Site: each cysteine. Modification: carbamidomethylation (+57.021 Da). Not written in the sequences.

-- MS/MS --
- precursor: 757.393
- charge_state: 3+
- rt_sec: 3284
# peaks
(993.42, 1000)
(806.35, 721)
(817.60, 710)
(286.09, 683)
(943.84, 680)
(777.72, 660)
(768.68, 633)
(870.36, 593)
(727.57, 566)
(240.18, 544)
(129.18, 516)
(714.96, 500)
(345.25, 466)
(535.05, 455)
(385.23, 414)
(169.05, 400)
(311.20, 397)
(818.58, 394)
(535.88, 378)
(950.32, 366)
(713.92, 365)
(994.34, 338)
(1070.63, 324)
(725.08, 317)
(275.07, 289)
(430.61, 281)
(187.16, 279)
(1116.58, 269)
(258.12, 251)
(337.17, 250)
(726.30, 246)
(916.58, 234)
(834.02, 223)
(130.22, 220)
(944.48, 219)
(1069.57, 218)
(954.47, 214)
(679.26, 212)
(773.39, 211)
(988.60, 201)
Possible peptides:
1. VWVFKGEILEHDPMAQDKK 0.90
Modified residues: none | Molecular formula: C104H160N26O29S | Share of listed intensity explained: 47% | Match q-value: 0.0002 | Protein match: Small ribosomal subunit protein uS3 (rpsC, A0A1S1P4Z3) | Location: 200-218 | Taxon: Methylorubrum extorquens | Precursor neutral mass: 2269.157 Da | Residues whose order the peaks leave open: V1-W2, E7-E10, H11-D12, P13-D17
Matched peaks: 258.12 a2 or y2-NH3; 275.07 y2; 286.09 b2; 385.23 b3; 535.05 y9^2; 727.57 b12^2; 777.72 y13^2; 806.35 y14^2; 817.60 y7; 818.58 y7 13C; 870.36 y15^2; 943.84 y16^2; 993.42 y17^2; 1069.57 y9

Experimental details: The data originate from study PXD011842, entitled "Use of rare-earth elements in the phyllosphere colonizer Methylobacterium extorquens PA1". Species sampled: Methylorubrum extorquens PA1. Sample details: strain: PA1; material: bacterial cells. Digestion enzyme: trypsin. Instrument: Orbitrap Fusion (fragmentation by HCD). Fragments were measured at unit resolution, so match them within 0.5 m/z.